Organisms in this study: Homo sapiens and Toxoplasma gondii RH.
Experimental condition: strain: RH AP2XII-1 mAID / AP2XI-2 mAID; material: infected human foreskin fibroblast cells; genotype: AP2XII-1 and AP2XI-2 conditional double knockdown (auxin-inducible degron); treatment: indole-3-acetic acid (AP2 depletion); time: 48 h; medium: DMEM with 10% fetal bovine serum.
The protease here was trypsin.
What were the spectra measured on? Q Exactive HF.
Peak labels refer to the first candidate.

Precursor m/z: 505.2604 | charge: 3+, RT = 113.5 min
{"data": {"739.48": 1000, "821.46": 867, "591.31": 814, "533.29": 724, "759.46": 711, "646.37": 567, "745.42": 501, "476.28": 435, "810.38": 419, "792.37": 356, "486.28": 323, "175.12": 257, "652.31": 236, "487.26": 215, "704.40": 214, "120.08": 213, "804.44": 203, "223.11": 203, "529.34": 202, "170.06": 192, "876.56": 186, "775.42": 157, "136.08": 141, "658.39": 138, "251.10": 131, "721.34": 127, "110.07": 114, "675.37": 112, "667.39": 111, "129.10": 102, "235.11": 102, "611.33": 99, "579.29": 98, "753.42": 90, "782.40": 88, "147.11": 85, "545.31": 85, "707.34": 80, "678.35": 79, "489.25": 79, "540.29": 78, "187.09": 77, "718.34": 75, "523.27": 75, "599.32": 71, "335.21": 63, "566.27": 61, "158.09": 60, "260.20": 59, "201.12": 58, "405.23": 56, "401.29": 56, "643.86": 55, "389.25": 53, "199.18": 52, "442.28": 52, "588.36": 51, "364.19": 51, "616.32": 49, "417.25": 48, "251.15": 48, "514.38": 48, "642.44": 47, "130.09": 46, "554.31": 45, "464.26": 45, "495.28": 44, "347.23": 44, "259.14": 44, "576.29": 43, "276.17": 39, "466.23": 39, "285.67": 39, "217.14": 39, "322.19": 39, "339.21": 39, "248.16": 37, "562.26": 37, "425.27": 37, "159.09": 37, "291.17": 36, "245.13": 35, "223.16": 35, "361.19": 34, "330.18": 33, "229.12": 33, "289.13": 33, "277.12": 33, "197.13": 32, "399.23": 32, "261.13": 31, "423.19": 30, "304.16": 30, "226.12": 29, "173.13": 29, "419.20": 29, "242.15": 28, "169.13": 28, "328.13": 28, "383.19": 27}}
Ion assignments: 110.07 is imm H | 158.09 is a3 | 175.12 is y1 | 259.14 is y2-NH3 | 276.17 is y2 | 389.25 is y3 | 476.28 is y4 | 487.26 is y9-H2O++ | 523.27 is b6 | 591.31 is y5 | 652.31 is b7 | 704.40 is y6 | 721.34 is b8-H2O | 792.37 is b9-H2O | 810.38 is b9
Leading candidate: GGASHLESAIDSLTR
Est. probability: 0.99
Other possibilities: none found
Monoisotopic mass: 1512.7532 Da
Explained intensity: 26%
Order not shown by the fragments: G1-L6, S8-A9
Looks chimeric with: QVKPYVEEGLHPQIIIR [z=4] - 401.29 is y3 | 514.38 is y4 | 642.44 is y5 | 739.48 is y6